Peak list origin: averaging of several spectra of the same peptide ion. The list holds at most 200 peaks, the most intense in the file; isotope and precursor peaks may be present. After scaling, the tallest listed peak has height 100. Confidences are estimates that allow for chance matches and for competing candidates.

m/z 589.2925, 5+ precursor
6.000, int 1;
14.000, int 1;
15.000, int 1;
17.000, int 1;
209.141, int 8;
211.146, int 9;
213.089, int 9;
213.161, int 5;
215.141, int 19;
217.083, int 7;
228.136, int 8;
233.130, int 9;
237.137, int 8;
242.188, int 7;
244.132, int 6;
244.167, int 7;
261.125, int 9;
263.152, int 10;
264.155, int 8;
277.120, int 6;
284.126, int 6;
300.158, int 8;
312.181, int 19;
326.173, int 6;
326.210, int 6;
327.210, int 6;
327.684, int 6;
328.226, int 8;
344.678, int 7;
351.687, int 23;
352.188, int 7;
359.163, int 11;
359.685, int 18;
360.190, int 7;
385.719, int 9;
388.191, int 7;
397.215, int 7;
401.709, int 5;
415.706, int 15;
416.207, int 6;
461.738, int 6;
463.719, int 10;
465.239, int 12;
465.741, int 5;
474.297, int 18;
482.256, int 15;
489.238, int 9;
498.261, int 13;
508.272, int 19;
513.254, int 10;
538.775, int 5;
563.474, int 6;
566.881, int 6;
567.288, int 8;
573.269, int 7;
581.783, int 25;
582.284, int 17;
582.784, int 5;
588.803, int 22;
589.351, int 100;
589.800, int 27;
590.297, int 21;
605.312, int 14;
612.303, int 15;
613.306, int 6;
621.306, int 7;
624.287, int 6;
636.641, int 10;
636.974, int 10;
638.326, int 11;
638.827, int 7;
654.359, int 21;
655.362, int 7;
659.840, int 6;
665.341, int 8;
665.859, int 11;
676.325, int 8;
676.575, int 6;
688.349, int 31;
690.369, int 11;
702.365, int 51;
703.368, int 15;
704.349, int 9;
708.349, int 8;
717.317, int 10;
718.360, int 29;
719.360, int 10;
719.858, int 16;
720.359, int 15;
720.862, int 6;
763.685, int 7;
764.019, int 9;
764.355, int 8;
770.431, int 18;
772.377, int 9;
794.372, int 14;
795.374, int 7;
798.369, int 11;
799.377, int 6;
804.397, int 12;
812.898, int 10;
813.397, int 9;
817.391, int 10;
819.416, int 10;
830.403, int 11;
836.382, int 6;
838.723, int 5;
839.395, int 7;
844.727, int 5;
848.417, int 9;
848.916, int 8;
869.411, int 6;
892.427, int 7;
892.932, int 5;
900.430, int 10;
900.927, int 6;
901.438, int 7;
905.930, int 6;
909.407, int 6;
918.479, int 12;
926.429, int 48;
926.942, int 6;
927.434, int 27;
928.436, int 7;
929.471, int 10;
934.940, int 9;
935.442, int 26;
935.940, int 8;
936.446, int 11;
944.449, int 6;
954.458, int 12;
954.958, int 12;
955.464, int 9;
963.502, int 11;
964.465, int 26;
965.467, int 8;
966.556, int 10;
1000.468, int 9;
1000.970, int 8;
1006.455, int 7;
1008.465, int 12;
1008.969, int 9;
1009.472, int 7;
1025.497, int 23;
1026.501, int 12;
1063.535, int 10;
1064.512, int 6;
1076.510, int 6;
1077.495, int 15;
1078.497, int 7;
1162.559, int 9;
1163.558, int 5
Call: IKGIEIHDEPDAWYLHVGAGENWHR
Confidence: secure, 99%
Mods: none
Formula: C134H192N38O38
Organism: Escherichia coli
Order not shown by the fragments: I1-K2, G3-I6, H7-E9, G20-E21, H24-R25
Ions assigned: 228.136 -> internal-VGA | 242.188 -> b2 | 284.126 -> internal-PDA | 300.158 -> internal-GIE | 312.181 -> y2 | 388.191 -> y10+++ | 463.719 -> y8++ | 498.261 -> y3 | 513.254 -> y9++ | 573.269 -> y10-NH3++ | 581.783 -> y10++ | 582.284 -> y10++ isotope | 582.784 -> y10++ 2nd isotope | 612.303 -> y4 | 613.306 -> y4 isotope | 636.641 -> y16+++ | 636.974 -> y16+++ isotope | 638.326 -> y11++ | 638.827 -> y11++ isotope | 659.840 -> b12++ | 719.858 -> y12++ | 720.359 -> y12++ isotope | 720.862 -> y12++ 2nd isotope | 763.685 -> y19+++ | 764.019 -> y19+++ isotope | 764.355 -> y19+++ 2nd isotope | 798.369 -> y6 | 799.377 -> y6 isotope | 812.898 -> y13++ | 813.397 -> y13++ isotope | 848.417 -> y14++ | 848.916 -> y14++ isotope | 869.411 -> y7 | 905.930 -> y15++ | 909.407 -> y8-NH3 | 926.429 -> y8 | 927.434 -> y8 isotope | 928.436 -> y8 2nd isotope | 954.458 -> y16++ | 954.958 -> y16++ isotope | 955.464 -> y16++ 2nd isotope | 1008.465 -> y9-NH3 | 1009.472 -> y9-NH3 isotope | 1025.497 -> y9 | 1026.501 -> y9 isotope | 1162.559 -> y10 | 1163.558 -> y10 isotope

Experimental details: This sample is of Escherichia coli origin. Fragmentation by HCD.